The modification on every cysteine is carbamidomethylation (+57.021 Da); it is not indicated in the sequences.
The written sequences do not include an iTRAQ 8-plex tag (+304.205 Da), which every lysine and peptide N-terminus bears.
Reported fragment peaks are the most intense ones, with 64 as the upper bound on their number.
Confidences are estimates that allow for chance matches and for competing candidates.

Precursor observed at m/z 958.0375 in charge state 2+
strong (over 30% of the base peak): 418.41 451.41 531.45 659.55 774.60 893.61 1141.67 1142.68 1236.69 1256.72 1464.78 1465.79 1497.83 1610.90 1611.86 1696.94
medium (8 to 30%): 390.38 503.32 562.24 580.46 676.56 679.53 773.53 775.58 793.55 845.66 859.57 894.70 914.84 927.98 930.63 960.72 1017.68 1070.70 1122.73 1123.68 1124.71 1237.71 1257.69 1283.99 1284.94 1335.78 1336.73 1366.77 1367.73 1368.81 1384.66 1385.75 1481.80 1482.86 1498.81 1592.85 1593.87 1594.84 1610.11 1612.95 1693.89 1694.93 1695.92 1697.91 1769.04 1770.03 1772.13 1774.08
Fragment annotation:
m/z 451.41: y1
m/z 580.46: y2
m/z 679.53: y3
m/z 793.55: y4
m/z 1070.70: y6
m/z 1141.67: y7
m/z 1256.72: y8
m/z 1384.66: y9
m/z 1497.83: y10
m/z 418.41: b1
m/z 531.45: b2
m/z 659.55: b3
m/z 774.60: b4
m/z 845.66: b5
m/z 1122.73: b7
m/z 1236.69: b8
m/z 1335.78: b9
m/z 1464.78: b10
m/z 1366.77: y9-H2O
m/z 1367.73: y9-NH3
m/z 390.38: a1
m/z 503.32: a2
m/z 1142.68: y7+i
m/z 1237.71: b8+i
m/z 1257.69: y8+i
m/z 1336.73: b9+i
m/z 1368.81: y9-NH3+i
m/z 1385.75: y9+i
m/z 1465.79: b10+i
m/z 1498.81: y10+i
Best candidate: LLQDANYNVEK
Est. probability: 0.99
Next best: none in contention
Modifications: only the fixed ones
Elemental formula: C71[13C]14H139N21[15N]2O26
Calculated mass: 1914.0672 Da
Backbone bonds with an ion: 9 of 10
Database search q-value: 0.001
Protein match: ATP-dependent clpX-like chaperone, mitochondrial (Clpx, Q5U2U0)
Residues: 339-349
Neutral mass: 1914.060 Da

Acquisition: The sample was prepared from Rattus rattus. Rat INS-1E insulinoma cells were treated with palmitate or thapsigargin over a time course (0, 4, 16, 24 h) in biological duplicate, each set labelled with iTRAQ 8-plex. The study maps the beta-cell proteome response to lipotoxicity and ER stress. Experimental condition: material: INS-1E insulinoma cells; strain: INS-1E. Digestion enzyme: trypsin. The peptide ions were fragmented by CID; the mass spectrometer was LTQ Orbitrap Velos. Fragment masses are of low resolution, good to about 0.5 m/z.